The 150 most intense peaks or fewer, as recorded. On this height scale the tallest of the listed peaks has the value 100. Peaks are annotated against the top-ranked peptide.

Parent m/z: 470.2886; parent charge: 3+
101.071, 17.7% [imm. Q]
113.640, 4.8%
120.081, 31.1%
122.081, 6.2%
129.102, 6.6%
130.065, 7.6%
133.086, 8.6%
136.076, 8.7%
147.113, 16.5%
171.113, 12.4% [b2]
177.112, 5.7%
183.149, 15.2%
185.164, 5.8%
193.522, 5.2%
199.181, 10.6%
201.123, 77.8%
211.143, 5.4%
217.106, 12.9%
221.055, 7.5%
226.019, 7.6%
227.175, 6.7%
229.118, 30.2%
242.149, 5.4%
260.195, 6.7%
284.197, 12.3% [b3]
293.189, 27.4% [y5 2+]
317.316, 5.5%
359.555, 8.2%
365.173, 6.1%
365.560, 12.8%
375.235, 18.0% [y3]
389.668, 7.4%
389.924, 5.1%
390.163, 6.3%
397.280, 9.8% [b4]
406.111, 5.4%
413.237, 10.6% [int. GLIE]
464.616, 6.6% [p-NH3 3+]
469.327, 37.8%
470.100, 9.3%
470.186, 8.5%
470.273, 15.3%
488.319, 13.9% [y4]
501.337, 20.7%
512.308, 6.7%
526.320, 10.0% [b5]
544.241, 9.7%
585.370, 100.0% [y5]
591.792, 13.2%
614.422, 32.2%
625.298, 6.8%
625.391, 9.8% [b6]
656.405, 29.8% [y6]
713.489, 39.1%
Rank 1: LGLIEVQAPILSR
How sure: almost certain, 99%
Modifications: none | Chemical formula: C64H113N17O18 | Monoisotopic mass: 1407.8449 Da | Mass error: -0.7 ppm | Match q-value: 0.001 | Neutral mass: 1407.844 Da

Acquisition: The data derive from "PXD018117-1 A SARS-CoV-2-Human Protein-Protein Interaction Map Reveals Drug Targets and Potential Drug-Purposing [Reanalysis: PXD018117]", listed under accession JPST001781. The protease used was trypsin. What were the spectra measured on? Q Exactive Plus.